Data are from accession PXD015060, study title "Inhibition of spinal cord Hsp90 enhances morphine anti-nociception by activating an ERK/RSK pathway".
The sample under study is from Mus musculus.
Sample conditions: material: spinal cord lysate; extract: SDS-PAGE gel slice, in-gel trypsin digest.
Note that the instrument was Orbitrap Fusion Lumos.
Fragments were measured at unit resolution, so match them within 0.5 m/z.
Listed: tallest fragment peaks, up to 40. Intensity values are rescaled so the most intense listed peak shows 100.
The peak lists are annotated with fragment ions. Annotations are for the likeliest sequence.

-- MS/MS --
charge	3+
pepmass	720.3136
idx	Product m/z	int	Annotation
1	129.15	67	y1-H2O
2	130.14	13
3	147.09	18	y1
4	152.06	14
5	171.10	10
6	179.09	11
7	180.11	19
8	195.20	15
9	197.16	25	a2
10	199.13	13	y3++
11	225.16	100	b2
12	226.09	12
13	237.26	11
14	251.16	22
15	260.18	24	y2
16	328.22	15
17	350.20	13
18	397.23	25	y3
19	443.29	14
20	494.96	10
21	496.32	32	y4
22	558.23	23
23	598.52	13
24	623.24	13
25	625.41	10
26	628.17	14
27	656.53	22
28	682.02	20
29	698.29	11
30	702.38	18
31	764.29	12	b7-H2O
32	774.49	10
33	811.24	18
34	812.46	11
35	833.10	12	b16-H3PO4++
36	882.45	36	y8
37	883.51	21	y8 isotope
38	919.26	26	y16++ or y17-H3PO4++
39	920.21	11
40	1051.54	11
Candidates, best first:
1. HSPTEDDES[Phospho]AKAEADVHLK - fairly high, 85%
2. HSPT[Phospho]EDDESAKAEADVHLK - very low, 10%
The doubt is over which residue is modified.
PTMs: phosphorylation on S9
Theoretical neutral mass: 2157.9216 Da
Matched intensity: 52%
Source protein: Microtubule-associated protein 1B (Map1b, P14873)
Protein positions: 966-984
Observed mass: 2157.919 Da